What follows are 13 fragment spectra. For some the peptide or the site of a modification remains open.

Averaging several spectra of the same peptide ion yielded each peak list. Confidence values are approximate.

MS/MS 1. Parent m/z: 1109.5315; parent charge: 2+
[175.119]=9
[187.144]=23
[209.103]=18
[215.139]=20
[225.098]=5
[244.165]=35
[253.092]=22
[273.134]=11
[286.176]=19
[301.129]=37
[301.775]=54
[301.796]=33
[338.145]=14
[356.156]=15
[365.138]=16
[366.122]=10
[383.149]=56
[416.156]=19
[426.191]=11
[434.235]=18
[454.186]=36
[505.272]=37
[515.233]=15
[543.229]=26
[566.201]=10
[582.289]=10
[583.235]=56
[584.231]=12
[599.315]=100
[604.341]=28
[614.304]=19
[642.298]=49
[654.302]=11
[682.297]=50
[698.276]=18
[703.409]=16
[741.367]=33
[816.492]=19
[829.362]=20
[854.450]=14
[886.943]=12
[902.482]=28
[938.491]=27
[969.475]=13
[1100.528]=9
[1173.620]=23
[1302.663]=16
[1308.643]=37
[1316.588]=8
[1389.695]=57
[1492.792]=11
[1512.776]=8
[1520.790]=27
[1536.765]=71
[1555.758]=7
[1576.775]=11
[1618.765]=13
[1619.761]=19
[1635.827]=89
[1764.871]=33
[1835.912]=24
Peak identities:
  175.119 y1
  209.103 HA internal
  338.145 HAE internal
  365.138 b3-H2O
  366.122 b3-NH3
  383.149 b3
  426.191 a4
  434.235 y4
  454.186 b4
  505.272 y5
  566.201 b5-NH3
  604.341 y6
  654.302 a6
  682.297 b6
  703.409 y7
  816.492 y8
  829.362 b7
  1100.528 p-H2O++
  1173.620 y11
  1302.663 y12
  1389.695 y13
  1536.765 y14
  1635.827 y15
  1764.871 y16
  1835.912 y17
Rank 1: MNHAEVFSENQDIVVATTGR
Estimated confidence: 99%
PTMs: none | Theoretical neutral mass: 2217.0484 Da | Share of listed intensity explained: 45% | Protein's organism: Escherichia coli

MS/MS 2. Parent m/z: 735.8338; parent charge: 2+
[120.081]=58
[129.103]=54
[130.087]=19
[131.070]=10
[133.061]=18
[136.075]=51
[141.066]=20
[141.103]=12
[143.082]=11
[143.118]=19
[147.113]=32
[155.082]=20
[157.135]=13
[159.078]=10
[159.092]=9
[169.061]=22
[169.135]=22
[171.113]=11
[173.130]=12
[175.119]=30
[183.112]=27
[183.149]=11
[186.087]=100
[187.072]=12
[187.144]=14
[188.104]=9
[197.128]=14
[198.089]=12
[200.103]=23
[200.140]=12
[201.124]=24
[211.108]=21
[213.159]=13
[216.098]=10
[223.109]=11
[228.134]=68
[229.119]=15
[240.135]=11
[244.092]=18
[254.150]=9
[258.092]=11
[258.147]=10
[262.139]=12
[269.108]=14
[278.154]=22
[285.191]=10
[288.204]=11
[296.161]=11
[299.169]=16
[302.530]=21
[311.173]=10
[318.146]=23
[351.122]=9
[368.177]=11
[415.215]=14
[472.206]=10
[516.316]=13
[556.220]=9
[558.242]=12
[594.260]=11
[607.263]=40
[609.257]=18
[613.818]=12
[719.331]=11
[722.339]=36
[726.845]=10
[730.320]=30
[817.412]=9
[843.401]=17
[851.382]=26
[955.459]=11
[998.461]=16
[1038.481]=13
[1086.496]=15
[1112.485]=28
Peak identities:
  120.081 imm(F)
  129.103 y1-H2O
  130.087 y1-NH3
  147.113 y1
  200.140 a2
  211.108 b2-NH3
  228.134 b2
  278.154 y2
  609.257 y5
  722.339 y6
  851.382 y7
  998.461 y8
  1112.485 y9
Rank 1: LNMNFELSDEMK
Estimated confidence: 99%
PTMs: none | Theoretical neutral mass: 1469.6531 Da | Share of listed intensity explained: 29% | Protein's organism: Escherichia coli

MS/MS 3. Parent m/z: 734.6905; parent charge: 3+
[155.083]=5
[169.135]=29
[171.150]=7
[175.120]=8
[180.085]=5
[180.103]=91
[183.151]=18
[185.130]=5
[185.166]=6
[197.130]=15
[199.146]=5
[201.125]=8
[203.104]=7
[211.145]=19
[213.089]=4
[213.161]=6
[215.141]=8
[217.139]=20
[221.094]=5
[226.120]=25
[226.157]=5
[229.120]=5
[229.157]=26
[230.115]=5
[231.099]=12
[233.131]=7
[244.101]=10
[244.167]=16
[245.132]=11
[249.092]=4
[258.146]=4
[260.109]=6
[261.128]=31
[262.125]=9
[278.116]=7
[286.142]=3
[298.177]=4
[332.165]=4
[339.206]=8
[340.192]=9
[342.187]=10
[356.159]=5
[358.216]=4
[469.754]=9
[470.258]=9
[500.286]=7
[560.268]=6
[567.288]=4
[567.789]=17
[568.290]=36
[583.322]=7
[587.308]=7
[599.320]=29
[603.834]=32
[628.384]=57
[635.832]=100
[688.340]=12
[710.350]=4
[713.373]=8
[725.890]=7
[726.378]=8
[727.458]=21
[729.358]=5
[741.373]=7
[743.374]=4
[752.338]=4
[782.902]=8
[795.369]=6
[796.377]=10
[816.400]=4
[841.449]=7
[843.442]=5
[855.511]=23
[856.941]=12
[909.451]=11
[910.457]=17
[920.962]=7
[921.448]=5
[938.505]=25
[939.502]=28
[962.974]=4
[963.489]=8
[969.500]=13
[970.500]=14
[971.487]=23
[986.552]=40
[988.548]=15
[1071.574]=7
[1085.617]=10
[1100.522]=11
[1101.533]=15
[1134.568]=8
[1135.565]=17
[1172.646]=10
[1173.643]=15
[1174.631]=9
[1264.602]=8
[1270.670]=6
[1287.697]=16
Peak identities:
  197.130 b2-CH4SO
  233.131 a2
  258.146 y2-H2O
  261.128 b2
  298.177 b3-CH4SO
  628.384 y5
  635.832 y11-NH3++
  688.340 b6-CH4SO
  713.373 p-CH4SO+++
  725.890 y12++
  727.458 y6
  752.338 b6
  782.902 y13++
  855.511 y7
  920.962 y15++
  962.974 y16-NH3++
  963.489 y16-NH3++ iso1
  969.500 y8-NH3
  970.500 y8-NH3 iso1
  971.487 y16++
  986.552 y8
  1085.617 y9
  1101.533 p++
  1172.646 y10
  1270.670 y11-NH3
  1287.697 y11
Rank 1: LM[Oxidation]TEFNYN[Deamidated]SVMQVPRVEK
Estimated confidence: 99%
PTMs: oxidation on M2 and deamidation on N8 | Theoretical neutral mass: 2201.0497 Da | Share of listed intensity explained: 35% | Protein's organism: Escherichia coli

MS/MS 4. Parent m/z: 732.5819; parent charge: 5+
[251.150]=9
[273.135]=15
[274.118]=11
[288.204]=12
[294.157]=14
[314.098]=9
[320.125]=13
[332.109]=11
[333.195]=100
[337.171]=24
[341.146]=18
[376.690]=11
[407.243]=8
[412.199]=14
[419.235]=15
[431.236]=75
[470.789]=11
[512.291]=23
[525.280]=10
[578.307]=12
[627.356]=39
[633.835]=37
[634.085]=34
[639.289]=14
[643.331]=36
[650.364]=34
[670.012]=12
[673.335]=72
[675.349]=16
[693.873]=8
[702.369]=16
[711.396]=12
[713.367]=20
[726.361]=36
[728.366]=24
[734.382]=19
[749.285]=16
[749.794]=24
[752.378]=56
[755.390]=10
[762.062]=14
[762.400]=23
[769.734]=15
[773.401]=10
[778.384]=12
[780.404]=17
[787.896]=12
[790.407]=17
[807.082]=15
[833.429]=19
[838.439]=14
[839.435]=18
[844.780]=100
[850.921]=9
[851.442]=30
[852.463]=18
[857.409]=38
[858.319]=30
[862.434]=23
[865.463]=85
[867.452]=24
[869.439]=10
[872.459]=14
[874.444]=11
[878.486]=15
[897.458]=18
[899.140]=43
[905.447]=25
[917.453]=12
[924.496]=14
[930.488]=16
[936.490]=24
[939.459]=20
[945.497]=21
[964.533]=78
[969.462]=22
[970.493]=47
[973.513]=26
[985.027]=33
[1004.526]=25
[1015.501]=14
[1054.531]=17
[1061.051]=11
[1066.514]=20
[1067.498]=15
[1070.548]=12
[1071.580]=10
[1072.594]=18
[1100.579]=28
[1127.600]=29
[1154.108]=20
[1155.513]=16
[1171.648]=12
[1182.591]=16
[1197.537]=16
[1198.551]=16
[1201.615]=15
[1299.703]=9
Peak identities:
  333.195 y2
  337.171 y6++
  341.146 PAGD internal
  376.690 b6++
  412.199 PQW internal
  525.280 PQWL internal
  639.289 PHFEQ internal
  670.012 y18+++
  673.335 y6
  693.873 y13++
  734.382 b6-H2O
  752.378 b6
  769.734 y20+++
  844.780 y22+++
  865.463 b7
  872.459 y8
  878.486 y16++
  899.140 y23+++
  964.533 b8
  973.513 y9
  1004.526 y18++
  1061.051 y19++
  1072.594 y10
  1127.600 b9
  1154.108 y20++
  1182.591 y30+++
  1201.615 y11
Rank 1: LPHFEQLVYPQWLHDLQQGKEVTAKPAGDWK
Estimated confidence: 99%
PTMs: none | Theoretical neutral mass: 3657.8732 Da | Share of listed intensity explained: 38% | Protein's organism: Escherichia coli

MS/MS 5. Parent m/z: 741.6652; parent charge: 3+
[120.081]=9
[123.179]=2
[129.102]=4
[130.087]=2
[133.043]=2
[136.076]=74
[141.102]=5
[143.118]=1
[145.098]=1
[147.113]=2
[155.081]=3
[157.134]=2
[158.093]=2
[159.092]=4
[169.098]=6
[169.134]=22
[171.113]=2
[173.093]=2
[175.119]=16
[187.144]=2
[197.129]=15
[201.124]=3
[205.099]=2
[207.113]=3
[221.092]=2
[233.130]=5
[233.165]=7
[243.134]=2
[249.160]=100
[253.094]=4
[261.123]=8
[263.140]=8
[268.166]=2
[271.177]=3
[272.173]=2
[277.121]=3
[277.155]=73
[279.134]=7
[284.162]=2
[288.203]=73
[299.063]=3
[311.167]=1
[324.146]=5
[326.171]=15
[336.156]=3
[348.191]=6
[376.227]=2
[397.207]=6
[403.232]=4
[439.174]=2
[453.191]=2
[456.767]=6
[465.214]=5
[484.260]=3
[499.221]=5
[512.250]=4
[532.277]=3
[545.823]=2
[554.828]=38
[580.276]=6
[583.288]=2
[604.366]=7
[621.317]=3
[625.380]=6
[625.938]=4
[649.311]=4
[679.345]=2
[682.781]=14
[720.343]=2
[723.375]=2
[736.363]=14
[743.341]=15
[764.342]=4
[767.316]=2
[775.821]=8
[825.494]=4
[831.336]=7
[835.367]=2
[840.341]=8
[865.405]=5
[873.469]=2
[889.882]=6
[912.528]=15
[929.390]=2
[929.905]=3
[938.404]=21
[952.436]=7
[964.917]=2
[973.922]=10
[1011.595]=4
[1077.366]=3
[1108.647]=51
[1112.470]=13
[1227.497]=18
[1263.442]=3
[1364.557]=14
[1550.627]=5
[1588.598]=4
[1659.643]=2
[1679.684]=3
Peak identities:
  120.081 imm(F)
  133.043 imm(C(cam))
  136.076 imm(Y)
  141.102 AP-CO internal
  158.093 y1-NH3
  159.092 imm(W)
  169.098 AP internal
  169.134 PV-CO internal
  175.119 y1
  197.129 PV internal
  205.099 GF internal
  249.160 a2
  253.094 HD internal
  268.166 APV internal
  271.177 y2-NH3
  277.121 FE internal
  277.155 b2
  288.203 y2
  324.146 WH internal
  326.171 PVE internal
  348.191 b3
  397.207 APVE internal
  403.232 y3
  439.174 WHD internal
  453.191 EWH internal
  512.250 PVEW internal
  532.277 y4
  625.938 y15+++
  649.311 PVEWH internal
  679.345 y5
  682.781 y11++
  736.363 y6
  764.342 PVEWHD internal
  775.821 y12++
  831.336 y13-H2O++
  840.341 y13++
  865.405 y7
  889.882 y14++
  929.390 y15-H2O++
  929.905 y15-H2O++ iso1
  938.404 y15++
  952.436 y8
  964.917 y16-H2O++
  973.922 y16++
  1112.470 y9
  1227.497 y10
  1364.557 y11
  1550.627 y12
  1679.684 y13
Rank 1: LYAPVEWHDC[Carbamidomethyl]SEGFEDIR
Estimated confidence: 99%
PTMs: carbamidomethylation on C10 | Theoretical neutral mass: 2221.9739 Da | Share of listed intensity explained: 70% | Protein's organism: Escherichia coli

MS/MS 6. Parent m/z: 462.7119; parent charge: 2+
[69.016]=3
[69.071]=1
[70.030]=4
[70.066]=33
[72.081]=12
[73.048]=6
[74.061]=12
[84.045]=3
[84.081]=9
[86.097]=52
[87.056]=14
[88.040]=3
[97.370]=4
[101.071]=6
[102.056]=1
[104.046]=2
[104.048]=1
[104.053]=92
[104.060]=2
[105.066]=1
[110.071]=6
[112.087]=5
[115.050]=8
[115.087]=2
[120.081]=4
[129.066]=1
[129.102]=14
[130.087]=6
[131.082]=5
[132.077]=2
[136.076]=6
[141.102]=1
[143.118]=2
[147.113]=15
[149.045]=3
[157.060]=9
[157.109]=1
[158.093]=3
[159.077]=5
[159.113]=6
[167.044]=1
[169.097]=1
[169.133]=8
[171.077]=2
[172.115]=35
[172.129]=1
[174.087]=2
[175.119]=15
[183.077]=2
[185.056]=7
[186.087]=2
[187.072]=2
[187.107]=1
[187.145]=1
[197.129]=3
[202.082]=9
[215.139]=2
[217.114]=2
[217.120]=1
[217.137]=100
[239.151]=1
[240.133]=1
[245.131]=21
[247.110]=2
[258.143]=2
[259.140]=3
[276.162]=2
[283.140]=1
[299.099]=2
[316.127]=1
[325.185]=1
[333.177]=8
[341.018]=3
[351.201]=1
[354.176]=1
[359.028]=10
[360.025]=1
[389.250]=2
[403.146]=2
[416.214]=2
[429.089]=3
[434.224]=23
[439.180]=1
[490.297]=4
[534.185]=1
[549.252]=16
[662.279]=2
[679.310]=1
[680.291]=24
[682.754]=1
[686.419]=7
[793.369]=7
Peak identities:
  74.061 imm(T)
  84.045 imm(E-H2O)
  84.081 imm(K-NH3)
  86.097 imm(L/I)
  102.056 imm(E)
  104.053 imm(M)
  129.102 y1-H2O
  130.087 y1-NH3
  131.082 TG-CO internal
  147.113 y1
  159.077 TG internal
  187.072 GE internal
  217.137 a2
  245.131 b2
  258.143 y2-H2O
  333.177 y3
  403.146 N[Deamidated]TGE internal
  416.214 y4-H2O
  434.224 y4
  549.252 y5
  662.279 y6-H2O
  680.291 y6
  793.369 y7
Rank 1: MLMN[Deamidated]TGEK
Estimated confidence: 99%
PTMs: deamidation on N4 | Theoretical neutral mass: 923.4092 Da | Share of listed intensity explained: 59% | Protein's organism: Escherichia coli

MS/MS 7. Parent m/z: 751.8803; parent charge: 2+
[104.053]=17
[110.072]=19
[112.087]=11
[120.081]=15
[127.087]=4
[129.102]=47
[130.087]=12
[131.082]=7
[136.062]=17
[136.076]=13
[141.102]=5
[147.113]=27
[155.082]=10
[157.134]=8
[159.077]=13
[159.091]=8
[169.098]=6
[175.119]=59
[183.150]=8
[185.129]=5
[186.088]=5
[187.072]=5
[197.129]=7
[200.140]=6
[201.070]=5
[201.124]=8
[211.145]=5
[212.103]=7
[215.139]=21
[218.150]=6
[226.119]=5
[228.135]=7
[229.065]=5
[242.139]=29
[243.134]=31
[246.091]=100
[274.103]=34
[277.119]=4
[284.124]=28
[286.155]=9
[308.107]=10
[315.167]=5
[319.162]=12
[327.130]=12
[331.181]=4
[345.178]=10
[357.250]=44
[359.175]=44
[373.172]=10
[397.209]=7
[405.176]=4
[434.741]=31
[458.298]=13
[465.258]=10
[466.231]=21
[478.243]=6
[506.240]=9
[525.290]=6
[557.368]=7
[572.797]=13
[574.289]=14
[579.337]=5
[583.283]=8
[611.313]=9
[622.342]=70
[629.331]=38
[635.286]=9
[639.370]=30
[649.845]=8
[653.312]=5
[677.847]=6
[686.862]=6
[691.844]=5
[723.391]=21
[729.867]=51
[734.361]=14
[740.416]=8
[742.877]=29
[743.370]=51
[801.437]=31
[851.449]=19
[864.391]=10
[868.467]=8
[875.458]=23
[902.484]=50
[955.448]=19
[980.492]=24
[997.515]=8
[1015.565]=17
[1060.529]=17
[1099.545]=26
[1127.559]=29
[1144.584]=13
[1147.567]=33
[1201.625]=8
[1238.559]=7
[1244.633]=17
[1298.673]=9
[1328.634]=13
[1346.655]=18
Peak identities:
  104.053 imm(M)
  112.087 imm(R-NH3)
  120.081 imm(F)
  175.119 y1
  200.140 NI-CO internal
  212.103 PN internal
  228.135 NI internal
  229.065 b2-NH3
  246.091 b2
  277.119 FE internal
  331.181 a3
  359.175 b3
  405.176 FEQ internal
  434.741 y7++
  465.258 PPNR internal
  478.243 a4
  506.240 b4
  525.290 y4-NH3
  572.797 y9++
  622.342 y5-NH3
  635.286 b5
  639.370 y5
  677.847 y11-NH3++
  723.391 y6-NH3
  740.416 y6
  742.877 p-H2O++
  743.370 p-NH3++
  851.449 y7-NH3
  864.391 b7
  868.467 y7
  980.492 y8-NH3
  997.515 y8
  1127.559 y9-NH3
  1144.584 y9
  1328.634 b11
Rank 1: MNIFEQTPPNRR
Estimated confidence: 99%
PTMs: none | Theoretical neutral mass: 1501.7460 Da | Share of listed intensity explained: 41% | Protein's organism: Escherichia coli

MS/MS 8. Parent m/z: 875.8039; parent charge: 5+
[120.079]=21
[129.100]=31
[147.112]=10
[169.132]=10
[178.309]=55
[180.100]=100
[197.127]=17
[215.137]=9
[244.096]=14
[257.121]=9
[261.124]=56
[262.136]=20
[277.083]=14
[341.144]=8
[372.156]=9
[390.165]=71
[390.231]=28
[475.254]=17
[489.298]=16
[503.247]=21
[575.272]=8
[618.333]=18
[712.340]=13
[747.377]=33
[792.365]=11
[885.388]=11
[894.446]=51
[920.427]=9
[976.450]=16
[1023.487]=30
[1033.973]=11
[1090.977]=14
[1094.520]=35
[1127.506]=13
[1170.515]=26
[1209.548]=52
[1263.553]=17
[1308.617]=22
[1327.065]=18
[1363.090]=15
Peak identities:
  120.079 imm(F)
  129.100 y1-H2O
  147.112 y1
  197.127 b2-CH4SO
  257.121 QQ internal
  261.124 b2
  262.136 y2
  277.083 M[Oxidation]E internal
  372.156 b3-H2O
  390.165 b3
  390.231 y3
  475.254 a4
  489.298 y4
  503.247 b4
  575.272 b10-NH3++
  618.333 y5
  747.377 y6
  894.446 y7
  976.450 y17++
  1023.487 y8
  1033.973 y18++
  1090.977 y19++
  1094.520 y9
  1209.548 y10
  1308.617 y11
  1327.065 y25++
Rank 1: LM[Oxidation]EIAQQQHAQQQTAGADASANN[Deamidated]AKDDDVVDAEFEEVKDK
Estimated confidence: 65%
Runners-up: LM[Oxidation]EIAQQQHAQQQTAGADASAN[Deamidated]NAKDDDVVDAEFEEVKDK (prob. 20%)
The site of the modification is ambiguous.
Protein's organism: Escherichia coli

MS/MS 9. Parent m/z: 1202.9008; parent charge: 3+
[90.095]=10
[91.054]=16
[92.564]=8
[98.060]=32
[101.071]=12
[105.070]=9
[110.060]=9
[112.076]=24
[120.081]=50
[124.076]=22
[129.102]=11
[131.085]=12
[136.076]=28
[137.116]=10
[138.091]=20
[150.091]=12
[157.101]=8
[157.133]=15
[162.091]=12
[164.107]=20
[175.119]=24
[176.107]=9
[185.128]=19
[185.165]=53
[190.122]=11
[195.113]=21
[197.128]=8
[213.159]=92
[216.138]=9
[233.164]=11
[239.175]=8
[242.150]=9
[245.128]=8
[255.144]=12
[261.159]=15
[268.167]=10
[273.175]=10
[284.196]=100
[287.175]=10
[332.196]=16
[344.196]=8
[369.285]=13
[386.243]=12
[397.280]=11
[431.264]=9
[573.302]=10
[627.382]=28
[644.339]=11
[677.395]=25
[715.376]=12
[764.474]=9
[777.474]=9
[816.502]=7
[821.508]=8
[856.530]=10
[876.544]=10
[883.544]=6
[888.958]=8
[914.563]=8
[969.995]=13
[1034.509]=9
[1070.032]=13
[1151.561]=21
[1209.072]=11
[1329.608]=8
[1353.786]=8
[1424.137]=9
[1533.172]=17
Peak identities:
  101.071 imm(Q)
  120.081 imm(F)
  136.076 imm(Y)
  157.133 AL-CO internal
  175.119 y1
  185.128 AL internal
  185.165 a2
  213.159 b2
  233.164 LF-CO internal
  242.150 ALG internal
  255.144 y2-NH3
  261.159 LF internal
  284.196 b3
  332.196 ALF internal
  369.285 a4
  397.280 b4
  431.264 VALF internal
  627.382 y5
  677.395 y12++
  969.995 y16++
  1034.509 y17++
  1070.032 y18++
  1151.561 y19++
  1209.072 y20++
  1353.786 y12
  1424.137 b25-H2O++
Rank 1: LVALFGC[Carbamidomethyl]GDQEDYAEYFC[Carbamidomethyl]DALGTIRDIIEPR
Estimated confidence: 90%
PTMs: carbamidomethylation on C7 and carbamidomethylation on C18 | Theoretical neutral mass: 3605.6807 Da | Share of listed intensity explained: 56% | Protein's organism: Escherichia coli

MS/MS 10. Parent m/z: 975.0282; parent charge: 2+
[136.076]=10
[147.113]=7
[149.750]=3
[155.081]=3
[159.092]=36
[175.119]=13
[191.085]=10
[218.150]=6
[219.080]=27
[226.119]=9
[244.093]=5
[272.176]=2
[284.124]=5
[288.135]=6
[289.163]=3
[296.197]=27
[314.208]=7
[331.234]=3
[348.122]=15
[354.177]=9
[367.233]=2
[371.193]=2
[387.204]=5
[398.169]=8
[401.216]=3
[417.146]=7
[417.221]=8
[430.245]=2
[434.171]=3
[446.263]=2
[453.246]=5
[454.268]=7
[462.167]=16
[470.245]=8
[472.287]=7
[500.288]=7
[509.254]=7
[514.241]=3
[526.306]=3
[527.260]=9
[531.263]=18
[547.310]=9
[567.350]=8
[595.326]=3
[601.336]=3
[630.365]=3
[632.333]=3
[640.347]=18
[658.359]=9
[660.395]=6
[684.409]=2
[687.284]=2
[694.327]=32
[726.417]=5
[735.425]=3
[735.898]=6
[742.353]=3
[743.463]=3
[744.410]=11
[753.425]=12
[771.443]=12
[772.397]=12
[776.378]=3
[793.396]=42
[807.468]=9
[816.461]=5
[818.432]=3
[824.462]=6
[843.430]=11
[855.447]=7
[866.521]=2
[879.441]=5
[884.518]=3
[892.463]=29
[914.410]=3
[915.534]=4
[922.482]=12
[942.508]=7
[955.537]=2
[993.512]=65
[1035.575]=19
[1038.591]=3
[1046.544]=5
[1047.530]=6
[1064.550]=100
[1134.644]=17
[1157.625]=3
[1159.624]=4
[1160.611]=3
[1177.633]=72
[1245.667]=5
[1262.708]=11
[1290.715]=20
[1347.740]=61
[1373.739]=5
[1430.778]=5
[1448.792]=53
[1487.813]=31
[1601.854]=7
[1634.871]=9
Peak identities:
  136.076 imm(Y)
  159.092 imm(W)
  175.119 y1
  289.163 y2
  296.197 b3-H2O
  314.208 b3
  417.221 y3
  472.287 a4
  500.288 b4
  514.241 y4-H2O
  601.336 b5
  630.365 a6
  640.347 b6-H2O
  658.359 b6
  753.425 b7-H2O
  771.443 b7
  818.432 y14++
  866.521 b8-H2O
  884.518 b8
  1038.591 b10-H2O
  1047.530 y9-H2O
  1160.611 y10-H2O
Rank 1: LSLWTGLLATVVYN[Deamidated]QNR
Estimated confidence: 98%
PTMs: deamidation on N14 | Theoretical neutral mass: 1948.0418 Da | Share of listed intensity explained: 17% | Protein's organism: Escherichia coli

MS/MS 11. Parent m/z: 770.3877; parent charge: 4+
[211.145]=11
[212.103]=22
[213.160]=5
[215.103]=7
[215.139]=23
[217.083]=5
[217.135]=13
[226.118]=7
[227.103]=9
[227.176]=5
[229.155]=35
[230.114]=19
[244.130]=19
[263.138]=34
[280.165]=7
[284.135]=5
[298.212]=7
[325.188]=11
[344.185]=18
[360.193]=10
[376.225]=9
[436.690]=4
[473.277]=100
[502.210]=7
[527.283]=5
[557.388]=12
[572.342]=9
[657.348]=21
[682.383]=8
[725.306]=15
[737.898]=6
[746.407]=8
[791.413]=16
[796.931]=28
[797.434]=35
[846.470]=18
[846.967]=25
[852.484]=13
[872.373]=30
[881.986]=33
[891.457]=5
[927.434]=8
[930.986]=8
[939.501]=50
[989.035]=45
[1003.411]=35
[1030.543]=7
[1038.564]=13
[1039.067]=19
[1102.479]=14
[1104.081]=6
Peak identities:
  436.690 b8++
  502.210 b9++
  557.388 y4
  682.383 y11++
  725.306 b7
  737.898 y12-NH3++
  746.407 y12++
  796.931 y13++
  797.434 y13++ iso1
  846.470 y14++
  846.967 y14++ iso1
  872.373 b8
  881.986 y15++
  930.986 y16-NH3++
  939.501 y16++
  989.035 y17++
  1003.411 b9
  1038.564 y18++
  1039.067 y18++ iso1
  1102.479 b10
  1104.081 y19++
Rank 1: MHGLGNDFMVVDAVTQNVFFSPDLIRR
Estimated confidence: 90%
PTMs: none | Theoretical neutral mass: 3077.5215 Da | Share of listed intensity explained: 48%

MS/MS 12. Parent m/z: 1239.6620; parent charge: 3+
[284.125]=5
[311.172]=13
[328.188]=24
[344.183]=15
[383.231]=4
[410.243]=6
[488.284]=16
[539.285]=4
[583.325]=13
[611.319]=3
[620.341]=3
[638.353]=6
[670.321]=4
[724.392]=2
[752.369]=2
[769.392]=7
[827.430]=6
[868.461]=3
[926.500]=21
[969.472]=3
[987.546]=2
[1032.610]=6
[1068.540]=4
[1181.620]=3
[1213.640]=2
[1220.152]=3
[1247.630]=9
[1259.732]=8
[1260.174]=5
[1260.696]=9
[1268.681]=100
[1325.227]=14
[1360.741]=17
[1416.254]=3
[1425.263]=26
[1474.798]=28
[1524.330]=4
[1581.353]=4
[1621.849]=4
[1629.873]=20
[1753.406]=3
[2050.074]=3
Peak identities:
  311.172 PNV internal
  328.188 b3
  410.243 PNVV internal
  488.284 y4
  539.285 PNVVE internal
  670.321 b6
  752.369 b7-NH3
  769.392 b7
  868.461 b8
  987.546 y9
  1068.540 b10
  1181.620 b11
  1213.640 y11
  1220.152 y22++
  1260.174 y23-NH3++
  1260.696 y23-NH3++ iso1
  1268.681 y23++
  1325.227 y24++
  1360.741 y25++
  1416.254 y26-H2O++
  1425.263 y26++
  1474.798 y27++
  1524.330 y28++
  1581.353 y29++
  1629.873 y30++
Rank 1: LVDMPNVVEAIPGMNNITVILRNPESLALDAIER
Estimated confidence: 90%
PTMs: none | Theoretical neutral mass: 3715.9641 Da | Share of listed intensity explained: 74% | Protein's organism: Escherichia coli

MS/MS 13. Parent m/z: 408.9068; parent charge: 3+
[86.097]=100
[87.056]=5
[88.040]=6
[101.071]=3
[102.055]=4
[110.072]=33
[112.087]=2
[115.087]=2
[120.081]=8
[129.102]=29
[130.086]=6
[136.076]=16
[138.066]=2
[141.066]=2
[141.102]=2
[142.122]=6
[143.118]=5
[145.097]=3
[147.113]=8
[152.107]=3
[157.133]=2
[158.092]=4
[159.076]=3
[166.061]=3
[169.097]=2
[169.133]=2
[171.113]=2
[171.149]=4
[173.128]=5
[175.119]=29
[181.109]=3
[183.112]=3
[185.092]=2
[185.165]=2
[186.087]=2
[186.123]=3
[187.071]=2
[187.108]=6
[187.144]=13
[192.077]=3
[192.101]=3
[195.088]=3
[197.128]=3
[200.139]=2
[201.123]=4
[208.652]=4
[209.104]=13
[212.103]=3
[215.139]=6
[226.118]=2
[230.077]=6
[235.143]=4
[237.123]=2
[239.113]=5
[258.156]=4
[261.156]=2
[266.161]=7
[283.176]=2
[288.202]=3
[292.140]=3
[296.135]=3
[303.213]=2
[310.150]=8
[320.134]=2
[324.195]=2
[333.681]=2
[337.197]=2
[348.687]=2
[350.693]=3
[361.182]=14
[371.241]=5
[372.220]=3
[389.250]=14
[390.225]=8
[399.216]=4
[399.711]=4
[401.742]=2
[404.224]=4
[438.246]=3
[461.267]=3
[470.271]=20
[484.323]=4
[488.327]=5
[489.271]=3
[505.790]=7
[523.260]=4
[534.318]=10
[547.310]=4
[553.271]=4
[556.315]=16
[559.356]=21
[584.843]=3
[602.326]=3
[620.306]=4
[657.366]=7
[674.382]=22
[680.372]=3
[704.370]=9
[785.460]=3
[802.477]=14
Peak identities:
  86.097 imm(L/I)
  110.072 imm(H)
  112.087 imm(R-NH3)
  143.118 AV-CO internal
  158.092 y1-NH3
  159.076 N[Deamidated]A-CO internal
  171.113 AV internal
  173.128 VT-CO internal
  175.119 y1
  181.109 AH-CO internal
  183.112 VT-H2O internal
  186.123 y3-H2O++
  187.071 N[Deamidated]A internal
  187.144 a2
  197.128 b2-H2O
  201.123 VT internal
  209.104 AH internal
  215.139 b2
  266.161 HK internal
  288.202 y2
  292.140 TAH-H2O internal
  310.150 TAH internal
  333.681 b6++
  337.197 AHK internal
  371.241 y3-H2O
  372.220 y3-NH3
  389.250 y3
  401.742 y7++
  438.246 TAHK internal
  461.267 y8-H2O++
  470.271 y8++
  505.790 y9++
  547.310 y10-H2O++
  556.315 y10++
  559.356 y5
  674.382 y6
  802.477 y7
Rank 1: LTAHKN[Deamidated]AVTLR
Estimated confidence: 99%
PTMs: deamidation on N6 | Theoretical neutral mass: 1223.6986 Da | Share of listed intensity explained: 58% | Protein's organism: Escherichia coli

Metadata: The sample comes from Escherichia coli. Ion dissociation was performed by HCD.